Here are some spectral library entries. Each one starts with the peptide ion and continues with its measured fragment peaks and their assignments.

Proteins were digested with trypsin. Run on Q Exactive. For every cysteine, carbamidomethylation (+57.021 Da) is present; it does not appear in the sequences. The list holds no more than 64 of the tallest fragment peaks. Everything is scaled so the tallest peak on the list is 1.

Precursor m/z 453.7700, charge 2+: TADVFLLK
> 100.0761 0.02
> 102.0556 0.08
> 107.4015 0.03
> 109.0288 0.03
> 120.0815 0.39 (immonium F)
> 127.0877 0.03
> 129.0658 0.12
> 129.1028 0.17 (y1-H2O)
> 130.0865 0.12 (y1-NH3)
> 145.0974 1.00 (a2)
> 147.0764 0.16
> 147.1130 0.16 (y1)
> 157.1347 0.03
> 158.0926 0.04
> 173.0922 0.18 (b2)
> 173.1292 0.11
> 175.0721 0.06
> 175.1192 0.16
> 186.0873 0.08
> 187.1075 0.11
> 199.1799 0.03
> 201.1351 0.17
> 215.1040 0.27
> 219.1496 0.03
> 233.1653 0.14
> 247.1444 0.05
> 260.1970 0.20 (y2)
> 261.1597 0.09
> 268.5735 0.03
> 270.1442 0.05
> 286.1384 0.09 (ADV internal)
> 288.1184 0.03 (b3)
> 299.1718 0.10
> 305.1602 0.10
> 317.1494 0.05
> 322.1886 0.03
> 360.2274 0.05 (VFL internal)
> 362.1715 0.39 (DVF internal)
> 367.6101 0.04
> 373.2818 0.03 (y3)
> 418.2437 0.03
> 435.2743 0.04
> 442.5833 0.07
> 442.6366 0.04
> 475.2597 0.04
> 520.3516 0.09 (y4)
> 549.3135 0.25
> 620.3516 0.68
> 733.4376 0.26
ID confidence: secure

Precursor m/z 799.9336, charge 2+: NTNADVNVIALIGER
> 110.0718 0.04
> 112.0873 0.04 (immonium R-NH3)
> 120.0815 0.33
> 129.1026 0.18
> 136.0760 0.81
> 143.0818 0.05
> 143.1183 0.07
> 147.1129 0.06
> 157.1339 0.07
> 158.0926 0.06 (y1-NH3)
> 171.0769 0.06
> 171.1130 0.12
> 173.1279 0.14
> 175.1197 0.42 (y1)
> 183.0266 0.04
> 186.0885 0.07
> 186.1248 0.03
> 187.1434 0.04
> 188.1038 0.04 (a2)
> 199.0704 0.08 (b2-NH3)
> 199.1809 0.08
> 200.1406 0.07
> 201.0880 0.04
> 201.1238 0.07
> 211.1440 0.04
> 214.1196 0.06
> 216.0984 0.31 (b2)
> 217.0824 0.06
> 233.1295 0.97
> 249.1605 0.47
> 261.1240 1.00
> 277.1549 0.13
> 300.1564 0.13
> 317.1769 0.07
> 361.1836 0.05 (y3)
> 369.2499 0.10
> 374.2074 0.34
> 442.4026 0.07
> 474.2693 0.07 (y4)
> 587.3490 0.05 (y5)
> 589.3447 0.04
> 631.3457 0.05
> 658.3858 0.14 (y6)
> 705.3900 0.42
> 771.4723 0.32 (y7)
> 776.3912 0.07
> 787.6858 0.05
> 820.6821 0.05
> 834.4304 0.33
> 889.4702 0.15
> 947.5167 0.75
> 984.5819 0.18 (y9)
> 985.5670 0.09
> 1040.1436 0.05
> 1042.5658 0.05
> 1059.5737 0.15
> 1060.5994 0.56
> 1083.6478 0.18 (y10)
> 1170.5961 0.06
> 1198.6697 0.20 (y11)
> 1223.6605 0.12
> 1320.7061 0.18
> 1321.7091 0.21
> 1553.8512 0.05
ID confidence: secure

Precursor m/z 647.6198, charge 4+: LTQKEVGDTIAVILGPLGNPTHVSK
> 101.0714 0.10 (immonium Q)
> 102.0555 0.05 (immonium E)
> 110.0717 0.26 (immonium H)
> 120.0813 0.40
> 127.0869 0.27 (GP-CO internal)
> 129.1027 0.35 (y1-H2O)
> 130.0862 0.11 (y1-NH3)
> 136.0760 0.29
> 142.1228 0.06
> 147.1132 0.19 (y1)
> 155.0817 0.39 (GP internal)
> 159.0906 0.05
> 169.1345 0.05
> 171.1130 0.26 (AV internal)
> 173.1284 0.05
> 175.1198 0.05
> 183.1500 0.31 (PL-CO internal)
> 185.1288 0.07 (IA internal)
> 185.1648 0.22 (VI-CO internal)
> 187.1448 0.24 (a2)
> 197.1293 0.06 (b2-H2O)
> 199.1803 0.05 (IL-CO internal)
> 211.1442 0.16 (PL internal)
> 213.1597 0.17 (VI internal)
> 215.1393 0.18 (b2)
> 227.1756 0.09 (IL internal)
> 233.1646 0.05
> 234.1460 0.26 (y2)
> 237.1350 0.13 (HV internal)
> 240.1342 0.07
> 268.1649 0.17 (LGP internal)
> 284.0876 0.08
> 284.1966 0.28 (IAV internal)
> 285.2280 0.20
> 325.1880 0.08 (b3-H2O)
> 333.2143 0.09 (y3)
> 382.2090 0.05 (PLGN internal)
> 394.2075 0.04
> 435.2371 0.04 (PTHV internal)
> 443.1583 0.06
> 470.2720 0.11 (y4)
> 544.7944 0.05 (y11-H2O++)
> 576.2944 0.06
> 578.3120 0.05
> 606.3031 0.11
> 610.8433 0.08
> 668.3728 0.68 (y6)
> 699.3979 0.17 (b6)
> 758.3597 0.05
> 782.4154 0.12 (y7)
> 839.4360 0.60 (y8)
> 853.4402 0.07 (b8-H2O)
> 871.4517 0.08 (b8)
> 873.4576 0.09
> 944.4954 0.05
> 952.5101 0.13 (y9)
> 954.4913 0.37 (b9-H2O)
> 972.5007 0.77 (b9)
> 1049.5629 0.52 (y10)
> 1106.5938 1.00 (y11)
> 1156.6321 0.06 (b11)
> 1219.6649 0.05 (y12)
> 2039.7137 0.07
> 2345.8833 0.05
ID confidence: secure